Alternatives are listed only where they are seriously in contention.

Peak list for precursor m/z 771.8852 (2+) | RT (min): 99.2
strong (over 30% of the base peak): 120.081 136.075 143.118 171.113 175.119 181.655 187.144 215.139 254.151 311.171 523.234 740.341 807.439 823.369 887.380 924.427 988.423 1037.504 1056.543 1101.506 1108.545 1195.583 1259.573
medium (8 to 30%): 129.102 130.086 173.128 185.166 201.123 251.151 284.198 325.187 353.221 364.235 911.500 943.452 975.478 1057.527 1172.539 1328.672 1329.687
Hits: {"VALSALTM(ox)AEW(diox)FR": 0.85}
Chemical formula: C69H107N17O21S | Calculated mass: 1541.7548 Da | Precursor error: +0.7 ppm | Share of listed intensity explained: 53% | Bonds covered: 8 of 12 | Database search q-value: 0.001 | Protein: ATP synthase subunit beta (atpD, P9WPU5) | Protein positions: 241-253 | Neutral mass: 1541.756 Da | Residues whose order the peaks leave open: V1-A2, A9-F12
Peak identities: [(175.12, "y1"), (740.34, "y5"), (887.38, "y6"), (988.42, "y7"), (1101.51, "y8"), (1172.54, "y9"), (1259.57, "y10"), (171.11, "b2"), (284.20, "b3"), (523.23, "y3-NH3"), (924.43, "y7-CH4SO"), (1037.50, "y8-CH4SO"), (1108.55, "y9-CH4SO"), (1195.58, "y10-CH4SO"), (353.22, "b4-H2O"), (143.12, "a2"), (120.08, "Imm-F")]

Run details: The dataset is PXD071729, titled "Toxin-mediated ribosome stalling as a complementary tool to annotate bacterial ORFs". Sample source (organism): Mycobacterium tuberculosis H37Rv. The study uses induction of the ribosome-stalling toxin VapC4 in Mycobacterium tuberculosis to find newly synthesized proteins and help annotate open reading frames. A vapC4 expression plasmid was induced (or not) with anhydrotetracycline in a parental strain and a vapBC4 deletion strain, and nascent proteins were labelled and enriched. Proteins were digested with trypsin. Spectrometer: Orbitrap Eclipse.